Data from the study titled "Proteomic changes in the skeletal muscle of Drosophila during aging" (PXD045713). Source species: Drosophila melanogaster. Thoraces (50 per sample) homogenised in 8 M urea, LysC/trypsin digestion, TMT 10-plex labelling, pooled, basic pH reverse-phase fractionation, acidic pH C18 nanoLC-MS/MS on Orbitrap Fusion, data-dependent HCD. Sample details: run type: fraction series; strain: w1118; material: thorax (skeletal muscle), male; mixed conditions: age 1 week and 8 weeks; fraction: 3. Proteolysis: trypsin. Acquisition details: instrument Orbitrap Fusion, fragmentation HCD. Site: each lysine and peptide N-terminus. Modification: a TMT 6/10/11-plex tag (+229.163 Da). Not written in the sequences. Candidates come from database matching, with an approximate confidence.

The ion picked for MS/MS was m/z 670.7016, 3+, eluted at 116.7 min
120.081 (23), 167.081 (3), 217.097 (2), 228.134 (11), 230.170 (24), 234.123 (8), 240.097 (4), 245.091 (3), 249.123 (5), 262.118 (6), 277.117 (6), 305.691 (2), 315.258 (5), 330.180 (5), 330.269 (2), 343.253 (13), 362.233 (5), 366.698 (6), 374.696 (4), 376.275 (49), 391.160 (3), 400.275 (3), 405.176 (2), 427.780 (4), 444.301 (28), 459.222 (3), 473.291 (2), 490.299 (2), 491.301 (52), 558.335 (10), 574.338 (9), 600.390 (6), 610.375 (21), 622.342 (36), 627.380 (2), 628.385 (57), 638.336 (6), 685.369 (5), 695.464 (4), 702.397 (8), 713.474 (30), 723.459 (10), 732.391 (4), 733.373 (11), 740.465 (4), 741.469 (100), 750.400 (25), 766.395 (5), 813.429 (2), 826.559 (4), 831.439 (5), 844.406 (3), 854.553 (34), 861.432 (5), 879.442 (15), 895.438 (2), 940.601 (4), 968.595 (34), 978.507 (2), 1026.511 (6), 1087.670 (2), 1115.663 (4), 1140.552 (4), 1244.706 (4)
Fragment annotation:
376.275 y1
491.301 y2
638.336 y3
766.395 y4
895.438 y5
343.253 b1
444.301 b2
628.385 b4
741.469 b5
854.553 b6
968.595 b7
1115.663 b8
1244.706 b9
473.291 y2-H2O
574.338 y3-CH4SO
702.397 y4-CH4SO
374.696 y4-H2O 2+
831.439 y5-CH4SO
978.507 y6-CH4SO
610.375 b4-H2O
723.459 b5-H2O
315.258 a1
600.390 a4
713.474 a5
826.559 a6
940.601 a7
1087.670 a8
228.134 internal LN
234.123 internal NF-CO
249.123 internal FE-CO
262.118 internal NF
277.117 internal FE
391.160 internal NFE
405.176 internal FEQ
120.081 imm F
230.170 tag ion
Best candidate: ITPSILNFEQM[+15.9949]DK
Probability correct: 99%
Other possibilities: none
Modified residues: oxidation on M11 | Elemental formula: C84[13C]8H150N18[15N]2O27S | Calculated mass: 2009.0909 Da | Error: -3.9 ppm | Intensity explained: 76% | Backbone bonds with an ion: 11 of 12 | Source protein: Phosphoserine aminotransferase (Psat, Q9VAN0) | Residues the ladder does not order: P3-S4